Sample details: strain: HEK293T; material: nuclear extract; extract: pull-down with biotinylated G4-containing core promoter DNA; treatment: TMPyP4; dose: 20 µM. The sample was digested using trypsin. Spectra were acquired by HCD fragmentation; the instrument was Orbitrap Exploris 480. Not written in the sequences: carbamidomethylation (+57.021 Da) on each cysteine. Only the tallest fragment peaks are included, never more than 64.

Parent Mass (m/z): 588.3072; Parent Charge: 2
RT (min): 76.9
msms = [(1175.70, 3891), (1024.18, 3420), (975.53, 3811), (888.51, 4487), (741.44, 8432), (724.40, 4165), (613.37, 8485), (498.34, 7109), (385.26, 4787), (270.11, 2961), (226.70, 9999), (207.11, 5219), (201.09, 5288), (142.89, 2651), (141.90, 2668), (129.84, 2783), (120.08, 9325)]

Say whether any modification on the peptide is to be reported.
No, none to report.

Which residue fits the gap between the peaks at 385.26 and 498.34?
The separation is 113.08, consistent with leucine or isoleucine (L/I) at residue mass 113.08.

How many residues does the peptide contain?
10 residues.

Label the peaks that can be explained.
385.26: y3 | 498.34: y4 | 613.37: y5 | 741.44: y6 | 888.51: y7 | 975.53: y8 | 201.09: b2 | 724.40: y6-NH3 | 270.11: b3-H2O | 120.08: imm. F

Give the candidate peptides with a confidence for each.
EASFQDLPLR [near certain]

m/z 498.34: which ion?
mz=498.34; ion=y4; description=the last 4 residues (LPLR), charge 1+

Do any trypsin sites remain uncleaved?
Count: 0.

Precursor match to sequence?
The deviation from the calculated m/z of 588.3064 is +1.4 ppm.

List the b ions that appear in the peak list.
b2.